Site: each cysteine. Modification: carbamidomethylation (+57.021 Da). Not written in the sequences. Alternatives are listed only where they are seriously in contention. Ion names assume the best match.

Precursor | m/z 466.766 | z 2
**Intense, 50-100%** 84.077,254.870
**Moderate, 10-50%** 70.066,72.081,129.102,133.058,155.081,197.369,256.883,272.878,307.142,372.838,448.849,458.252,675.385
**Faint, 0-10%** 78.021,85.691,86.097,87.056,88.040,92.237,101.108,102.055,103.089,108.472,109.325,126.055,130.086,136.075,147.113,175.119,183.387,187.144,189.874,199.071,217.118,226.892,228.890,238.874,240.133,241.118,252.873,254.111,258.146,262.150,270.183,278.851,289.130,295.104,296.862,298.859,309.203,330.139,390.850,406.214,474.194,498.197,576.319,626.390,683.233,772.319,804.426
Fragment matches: y1-H2O 129.102 | y2 307.142 | Imm-V 72.081 | y6 675.385 | prec-NH3^2 458.252 | Imm-L/I 86.097 | y5 576.319 | y1 147.113 | y7 804.426 | Imm-E 102.055 | y3 406.214 | b2-H2O 240.133 | b2-NH3 241.118 | b2 258.146 | y1-NH3 130.086 | b6 626.390 | a1 101.108
Potential peptides:
* KEVGLVCK [99%]
Intensity explained: 26%; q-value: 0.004; Cleavage: one end was not made by the enzyme

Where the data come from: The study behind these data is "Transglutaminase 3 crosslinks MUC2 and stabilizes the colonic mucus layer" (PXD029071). organism=Mus musculus. Recorded for this sample: strain: C57BL/6N; material: colonic mucus, MUC2 gel band; genotype: wild type. For digestion, trypsin was used. Which instrument? Q Exactive HF.